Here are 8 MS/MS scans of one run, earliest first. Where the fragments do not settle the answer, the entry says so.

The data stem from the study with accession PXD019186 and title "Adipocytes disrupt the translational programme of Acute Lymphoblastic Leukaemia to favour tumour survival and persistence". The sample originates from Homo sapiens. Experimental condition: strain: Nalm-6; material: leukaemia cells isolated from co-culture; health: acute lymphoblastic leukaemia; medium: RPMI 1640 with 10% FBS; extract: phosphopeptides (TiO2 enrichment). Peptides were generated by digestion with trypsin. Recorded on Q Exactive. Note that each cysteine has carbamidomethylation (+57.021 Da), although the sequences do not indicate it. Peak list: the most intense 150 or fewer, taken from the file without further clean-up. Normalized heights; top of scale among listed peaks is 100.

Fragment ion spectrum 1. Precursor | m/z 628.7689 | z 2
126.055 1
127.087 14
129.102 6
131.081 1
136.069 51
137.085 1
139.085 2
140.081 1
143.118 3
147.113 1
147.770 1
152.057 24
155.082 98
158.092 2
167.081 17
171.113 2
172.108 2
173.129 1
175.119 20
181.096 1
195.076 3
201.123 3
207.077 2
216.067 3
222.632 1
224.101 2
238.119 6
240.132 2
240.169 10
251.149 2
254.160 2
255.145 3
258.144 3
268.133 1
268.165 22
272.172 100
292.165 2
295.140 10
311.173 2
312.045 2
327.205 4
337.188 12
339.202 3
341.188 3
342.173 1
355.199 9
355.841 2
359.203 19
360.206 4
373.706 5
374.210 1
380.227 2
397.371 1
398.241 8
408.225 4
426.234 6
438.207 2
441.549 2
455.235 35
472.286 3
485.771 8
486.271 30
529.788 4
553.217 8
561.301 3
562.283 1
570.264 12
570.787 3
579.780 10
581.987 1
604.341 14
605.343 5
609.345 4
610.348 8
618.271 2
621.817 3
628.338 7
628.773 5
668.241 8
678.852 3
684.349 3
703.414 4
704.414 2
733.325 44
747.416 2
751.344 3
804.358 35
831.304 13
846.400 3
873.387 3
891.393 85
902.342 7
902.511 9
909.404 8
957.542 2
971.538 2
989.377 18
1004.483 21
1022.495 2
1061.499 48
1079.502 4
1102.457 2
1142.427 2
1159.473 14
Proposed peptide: PGLSAYDNS(ph)PR
How sure: 99%
Matched peaks: a_2 127.09, int. GL-CO 143.12, b_2 155.08, y_1-NH3 158.09, int. GL 171.11, int. LS-CO 173.13, y_1 175.12, int. LS 201.12, int. GLS-H2O 240.13, a_3 240.17, y_2-H2O 254.16, y_2-NH3 255.15, int. GLS 258.14, b_3 268.17, y_2 272.17, a_4 327.21, b_4-H2O 337.19, b_4 355.20, a_5 398.24, b_5-H2O 408.23, b_5 426.23, y_4-H3PO4 455.24, y_4 553.22, y_5-H3PO4 570.26, precursor-H3PO4++ 579.78, precursor++ 628.77, y_5 668.24, y_6-H3PO4 733.33, y_7-H3PO4 804.36, y_6 831.30, y_8-H3PO4 891.39, y_7 902.34, y_8 989.38, y_9-H3PO4 1004.48, y_10-H3PO4 1061.50, y_9 1102.46, y_10 1159.47

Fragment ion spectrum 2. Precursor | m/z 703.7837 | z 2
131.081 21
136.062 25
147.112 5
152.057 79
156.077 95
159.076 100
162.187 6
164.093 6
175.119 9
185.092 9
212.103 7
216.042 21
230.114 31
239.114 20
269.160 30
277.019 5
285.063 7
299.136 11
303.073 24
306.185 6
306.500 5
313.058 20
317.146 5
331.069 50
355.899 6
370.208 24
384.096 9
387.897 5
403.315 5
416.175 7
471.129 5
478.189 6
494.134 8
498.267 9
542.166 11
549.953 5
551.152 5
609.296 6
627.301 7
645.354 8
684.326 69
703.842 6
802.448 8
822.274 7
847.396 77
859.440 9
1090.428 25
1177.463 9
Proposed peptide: TGASY(ph)YGEQTLH
How sure: 99%
Matched peaks: a_2 131.08, y_1 156.08, b_2 159.08, b_3-H2O 212.10, imm. Y(ph) 216.04, b_3 230.11, y_2 269.16, b_4-H2O 299.14, int. SY(ph)-CO 303.07, int. SY(ph)-H2O 313.06, b_4 317.15, int. SY(ph) 331.07, y_3 370.21, int. GEQT 416.18, int. SY(ph)Y 494.13, y_4 498.27, b_5-H2O 542.17, int. SY(ph)YG 551.15, y_5-H2O 609.30, y_6 684.33, y_7 847.40, y_8 1090.43, y_9 1177.46

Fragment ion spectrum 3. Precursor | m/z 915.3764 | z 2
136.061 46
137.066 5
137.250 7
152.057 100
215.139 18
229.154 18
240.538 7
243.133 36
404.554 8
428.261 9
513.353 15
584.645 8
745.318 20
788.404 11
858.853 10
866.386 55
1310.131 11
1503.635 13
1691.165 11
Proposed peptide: LEMQS(ph)DEECDRKPL
How sure: 90%
Matched peaks: a_2 215.14, y_2 229.15, b_2 243.13, y_4 513.35, y_12-H3PO4++ 745.32, y_6 788.40, precursor-H3PO4++ 866.39, b_12-H3PO4 1503.64

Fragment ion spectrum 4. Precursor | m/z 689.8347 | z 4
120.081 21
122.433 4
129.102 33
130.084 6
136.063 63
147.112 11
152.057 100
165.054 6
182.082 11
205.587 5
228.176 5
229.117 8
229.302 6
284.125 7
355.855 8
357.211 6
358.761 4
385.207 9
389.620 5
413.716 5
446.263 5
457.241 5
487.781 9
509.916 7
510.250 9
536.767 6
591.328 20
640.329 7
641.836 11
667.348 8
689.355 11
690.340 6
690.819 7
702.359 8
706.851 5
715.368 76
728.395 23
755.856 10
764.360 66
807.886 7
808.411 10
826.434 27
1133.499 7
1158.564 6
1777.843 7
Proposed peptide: VKVEPADSVESSPPSITHS(ph)PQNELK selected as M+1
How sure: 70%
Not ruled out: VKVEPADSVESSPPSIT(ph)HSPQNELK selected as M+1 [15%]
Matched peaks for the first candidate: y_1-H2O 129.10, y_1-NH3 130.08, y_1 147.11, int. PAD 284.13, int. KVE 357.21, b_8++ 413.72, y_13+++ 509.92, y_13+++ M+1 510.25, y_13-H3PO4++ 715.37, y_6 728.40, y_13-NH3++ 755.86, y_13++ 764.36, y_14++ 807.89, b_8-H2O 808.41, b_8 826.43, y_9 1133.50

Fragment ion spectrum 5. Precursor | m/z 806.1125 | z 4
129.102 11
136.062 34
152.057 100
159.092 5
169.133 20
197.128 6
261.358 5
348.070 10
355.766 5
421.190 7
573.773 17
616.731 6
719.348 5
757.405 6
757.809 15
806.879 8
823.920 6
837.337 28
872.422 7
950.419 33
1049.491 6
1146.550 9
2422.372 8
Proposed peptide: EDKPEGQS(ph)PVKAEWPSETPVLCQQCGGK
How sure: 45%
Not ruled out: EDKPEGQSPVKAEWPS(ph)ETPVLCQQCGGK [10%]; EDKPEGQSPVKAEWPSET(ph)PVLCQQCGGK [5%]
Matched peaks for the first candidate: y_1-H2O 129.10, imm. W 159.09, y_4 421.19, y_10++ 573.77, y_7 837.34, y_8 950.42, y_9 1049.49, y_10 1146.55

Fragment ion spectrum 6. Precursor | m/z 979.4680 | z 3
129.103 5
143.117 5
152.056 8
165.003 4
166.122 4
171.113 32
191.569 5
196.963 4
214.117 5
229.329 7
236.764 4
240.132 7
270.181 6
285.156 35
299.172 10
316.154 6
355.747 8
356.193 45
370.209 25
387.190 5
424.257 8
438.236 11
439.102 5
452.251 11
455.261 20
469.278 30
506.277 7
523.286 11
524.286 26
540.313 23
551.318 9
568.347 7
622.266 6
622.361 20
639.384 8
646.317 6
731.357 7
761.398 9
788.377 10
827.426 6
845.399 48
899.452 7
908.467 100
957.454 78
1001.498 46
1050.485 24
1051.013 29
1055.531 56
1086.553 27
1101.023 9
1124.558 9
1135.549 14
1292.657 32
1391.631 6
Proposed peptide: VAVNALAVGEPGTAS(ph)KPAS(ph)PIGGPTQEEK selected as M+1
How sure: 65%
Not ruled out: VAVNALAVGEPGT(ph)ASKPAS(ph)PIGGPTQEEK selected as M+1 [20%]
Matched peaks for the first candidate: y_1-H2O 129.10, a_2 143.12, b_2 171.11, int. VN 214.12, b_3 270.18, int. AVN 285.16, int. NAL 299.17, int. AVNA 356.19, int. NALA 370.21, y_3-H2O 387.19, b_5-NH3 438.24, b_5 455.26, int. PIGGPT 523.29, int. PIGGPT M+1 524.29, b_6-NH3 551.32, b_6 568.35, b_7-NH3 622.36, b_7 639.38, y_6 731.36, y_7 788.38, y_8 845.40, y_19-H3PO4++ 957.45, y_21-H3PO4++ 1050.49, y_10 1055.53, y_11-H3PO4 1124.56, y_23-H3PO4++ 1135.55, y_13-H3PO4 1292.66

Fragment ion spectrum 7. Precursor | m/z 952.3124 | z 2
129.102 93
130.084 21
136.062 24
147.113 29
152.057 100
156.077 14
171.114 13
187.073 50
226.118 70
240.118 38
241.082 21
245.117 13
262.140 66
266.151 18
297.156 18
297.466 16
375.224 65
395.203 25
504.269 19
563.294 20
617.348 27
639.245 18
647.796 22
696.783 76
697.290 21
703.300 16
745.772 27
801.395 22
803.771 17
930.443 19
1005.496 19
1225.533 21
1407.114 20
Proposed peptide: ADEPS(ph)S(ph)EES(ph)DLEIDK
How sure: 95%
Matched peaks: y_1-H2O 129.10, y_1-NH3 130.08, y_1 147.11, b_2 187.07, y_2-NH3 245.12, y_2 262.14, y_3 375.22, y_4 504.27, y_5 617.35, y_12-H3PO4++ 745.77, y_7-H3PO4 801.40, y_8-H3PO4 930.44

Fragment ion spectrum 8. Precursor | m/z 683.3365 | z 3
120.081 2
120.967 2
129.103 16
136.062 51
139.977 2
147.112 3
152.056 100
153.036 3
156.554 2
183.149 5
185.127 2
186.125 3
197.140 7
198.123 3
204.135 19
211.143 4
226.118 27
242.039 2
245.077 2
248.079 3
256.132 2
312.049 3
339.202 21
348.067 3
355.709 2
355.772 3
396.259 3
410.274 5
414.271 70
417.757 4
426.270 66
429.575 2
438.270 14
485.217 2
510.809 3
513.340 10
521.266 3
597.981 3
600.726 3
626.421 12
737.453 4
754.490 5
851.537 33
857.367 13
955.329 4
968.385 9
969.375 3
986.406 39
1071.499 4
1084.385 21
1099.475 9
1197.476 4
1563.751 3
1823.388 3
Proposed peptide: KATNES(ph)EDEIPQLVPIGK
How sure: 65%
Not ruled out: KAT(ph)NESEDEIPQLVPIGK [30%]
Matched peaks for the first candidate: y_1-H2O 129.10, y_1 147.11, int. IP-CO 183.15, y_2-H2O 186.13, int. PQ-CO 198.12, y_2 204.14, int. IP 211.14, int. PQ 226.12, int. ED 245.08, int. IPQ 339.20, y_4-H2O 396.26, y_4 414.27, y_8-NH3++ 417.76, y_8++ 426.27, int. PQLV 438.27, y_5 513.34, y_6 626.42, y_7-NH3 737.45, y_7 754.49, y_8 851.54, b_8-H3PO4 857.37, b_8 955.33, b_9-H3PO4 986.41, b_9 1084.39, b_10-H3PO4 1099.48, b_10 1197.48